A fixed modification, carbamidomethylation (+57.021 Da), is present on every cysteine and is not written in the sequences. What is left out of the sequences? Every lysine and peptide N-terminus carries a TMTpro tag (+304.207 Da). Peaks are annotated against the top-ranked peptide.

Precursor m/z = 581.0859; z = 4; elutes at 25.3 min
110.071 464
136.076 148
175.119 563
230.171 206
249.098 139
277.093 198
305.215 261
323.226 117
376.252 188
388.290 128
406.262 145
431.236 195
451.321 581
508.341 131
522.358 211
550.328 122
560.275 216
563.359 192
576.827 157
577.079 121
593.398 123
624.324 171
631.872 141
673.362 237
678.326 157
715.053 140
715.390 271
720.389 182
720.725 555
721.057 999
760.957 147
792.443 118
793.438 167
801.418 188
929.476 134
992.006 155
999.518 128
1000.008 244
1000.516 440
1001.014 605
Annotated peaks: y1 +R = 175.12, y3 +QQ = 431.24, y4 +E = 560.28, y5 +L = 673.36, y6 +Q = 801.42, y7 +Q = 929.48, b7²⁺ = 760.96, b8³⁺ +Q = 550.33, b5-NH3²⁺ = 631.87, p-NH3⁴⁺ = 576.83, cleaved tag = 305.22, p-NH3⁴⁺ M+1 = 577.08
Leading candidate: RKQEELQQLEQQR
Match probability: 99%
Could also be: none
Modified residues: only the fixed ones
Theoretical neutral mass: 2320.3108 Da
Mass error: +1.6 ppm
Matched intensity: 25%
Backbone bonds with an ion: 6 of 12
Protein: Plectin (PLEC, Q15149)
Residues: 2705-2717
Stretches of unproven order: R1-L6

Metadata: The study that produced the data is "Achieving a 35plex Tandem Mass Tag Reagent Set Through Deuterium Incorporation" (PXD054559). Sample from Homo sapiens. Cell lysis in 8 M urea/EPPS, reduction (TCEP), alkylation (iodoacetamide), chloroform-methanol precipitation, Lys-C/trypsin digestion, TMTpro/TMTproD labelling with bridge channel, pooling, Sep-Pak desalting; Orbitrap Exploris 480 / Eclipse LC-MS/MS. Conditions of this sample: material: cells. Protease for the digest: trypsin. Ions fragmented via HCD.